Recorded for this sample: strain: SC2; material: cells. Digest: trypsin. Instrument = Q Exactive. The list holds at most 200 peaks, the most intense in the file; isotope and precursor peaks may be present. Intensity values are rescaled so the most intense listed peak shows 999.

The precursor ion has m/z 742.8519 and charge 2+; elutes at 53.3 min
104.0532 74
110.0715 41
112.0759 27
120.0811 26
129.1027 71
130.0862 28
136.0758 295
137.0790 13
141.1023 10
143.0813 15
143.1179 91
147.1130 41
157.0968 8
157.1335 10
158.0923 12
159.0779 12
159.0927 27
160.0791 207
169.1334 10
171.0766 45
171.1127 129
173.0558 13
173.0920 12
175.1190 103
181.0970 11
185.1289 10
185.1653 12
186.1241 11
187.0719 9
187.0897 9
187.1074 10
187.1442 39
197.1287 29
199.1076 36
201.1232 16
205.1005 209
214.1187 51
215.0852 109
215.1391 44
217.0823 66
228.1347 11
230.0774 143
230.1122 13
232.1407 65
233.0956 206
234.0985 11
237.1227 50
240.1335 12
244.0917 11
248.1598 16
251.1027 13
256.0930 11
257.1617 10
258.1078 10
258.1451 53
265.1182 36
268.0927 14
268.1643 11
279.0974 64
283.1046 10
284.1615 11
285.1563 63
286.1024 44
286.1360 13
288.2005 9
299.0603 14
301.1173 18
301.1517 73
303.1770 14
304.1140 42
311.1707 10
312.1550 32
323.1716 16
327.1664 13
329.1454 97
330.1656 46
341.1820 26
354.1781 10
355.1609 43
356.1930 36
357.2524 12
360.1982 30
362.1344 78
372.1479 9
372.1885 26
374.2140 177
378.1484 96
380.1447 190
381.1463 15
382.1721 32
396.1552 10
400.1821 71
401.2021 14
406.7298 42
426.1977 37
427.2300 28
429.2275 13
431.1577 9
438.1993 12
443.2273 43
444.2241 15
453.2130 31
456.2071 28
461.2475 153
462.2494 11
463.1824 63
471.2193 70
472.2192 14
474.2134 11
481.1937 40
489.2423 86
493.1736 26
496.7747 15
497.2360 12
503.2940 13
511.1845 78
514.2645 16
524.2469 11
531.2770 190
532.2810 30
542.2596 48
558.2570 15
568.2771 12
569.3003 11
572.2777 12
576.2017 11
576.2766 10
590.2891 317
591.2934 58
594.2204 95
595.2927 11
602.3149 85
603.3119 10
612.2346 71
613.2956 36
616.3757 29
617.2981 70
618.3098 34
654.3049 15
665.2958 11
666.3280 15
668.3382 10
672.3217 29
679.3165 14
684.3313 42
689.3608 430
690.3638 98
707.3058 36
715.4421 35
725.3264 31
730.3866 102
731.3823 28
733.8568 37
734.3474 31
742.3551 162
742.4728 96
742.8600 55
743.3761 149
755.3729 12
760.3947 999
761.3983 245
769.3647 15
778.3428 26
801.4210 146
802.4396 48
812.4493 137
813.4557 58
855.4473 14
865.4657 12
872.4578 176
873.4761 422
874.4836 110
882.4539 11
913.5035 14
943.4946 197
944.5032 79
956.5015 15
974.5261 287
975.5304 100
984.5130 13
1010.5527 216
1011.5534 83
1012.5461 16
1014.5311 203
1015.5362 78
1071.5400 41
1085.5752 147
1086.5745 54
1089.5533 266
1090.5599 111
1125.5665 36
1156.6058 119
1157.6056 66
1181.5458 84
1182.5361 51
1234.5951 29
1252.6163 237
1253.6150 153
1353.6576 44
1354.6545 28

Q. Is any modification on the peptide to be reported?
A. Nope.

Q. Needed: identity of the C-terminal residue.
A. R, arginine.

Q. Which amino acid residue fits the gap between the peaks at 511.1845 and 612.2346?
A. They sit 101.0501 apart, and that matches threonine (T) (residue mass 101.0477).

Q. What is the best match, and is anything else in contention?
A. {"MTYDTIAVETQGR": "99%"}

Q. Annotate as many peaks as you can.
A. 104.05: imm(M), 136.08: imm(Y), 137.08: imm(Y) isotope, 143.12: internal AV-28, 157.13: internal IA-28, 158.09: y1-17, 171.11: internal AV, 175.12: y1, 185.13: internal IA, 187.14: internal TI-28, 197.13: internal TI-18, 205.10: a2, 215.09: b2-18, 215.14: internal TI, 217.08: internal DT, 230.11: internal TQ, 232.14: y2, 233.10: b2, 234.10: b2 isotope, 237.12: internal TY-28, 251.10: internal YD-28, 265.12: internal TY, 279.10: internal YD, 312.16: internal DTI-18, 330.17: internal DTI, 360.20: y3, 362.13: internal TYD-18, 372.19: y7-17^2+, 378.15: b3-18, 380.14: internal TYD, 381.15: internal TYD isotope, 396.16: b3, 401.20: internal DTIA, 444.22: y4-17, 461.25: y4, 462.25: y4 isotope, 481.19: internal TYDT, 493.17: b4-18, 511.18: b4, 572.28: y5-18, 590.29: y5, 591.29: y5 isotope, 594.22: b5-18, 612.23: b5, 668.34: y12-18^2+, 689.36: y6, 690.36: y6 isotope, 707.31: b6-18, 733.86: prec-18^2+, 734.35: prec-17^2+, 742.86: prec^2+, 760.39: y7, 761.40: y7 isotope, 778.34: b7-18, 873.48: y8, 874.48: y8 isotope, 974.53: y9, 975.53: y9 isotope, 1071.54: y10-18, 1089.55: y10, 1090.56: y10 isotope, 1234.60: y11-18, 1252.62: y11, 1253.62: y11 isotope, 1353.66: y12, 1354.65: y12 isotope

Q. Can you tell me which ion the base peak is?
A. Ion: y7. m/z: 760.3947. Corresponds to the last 7 residues (AVETQGR), charge 1+.

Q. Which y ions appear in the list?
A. y1, y2, y3, y4, y5, y6, y7, y8, y9, y10, y11 and y12.

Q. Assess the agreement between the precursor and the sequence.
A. Computed m/z 742.8561, giving -5.7 ppm error.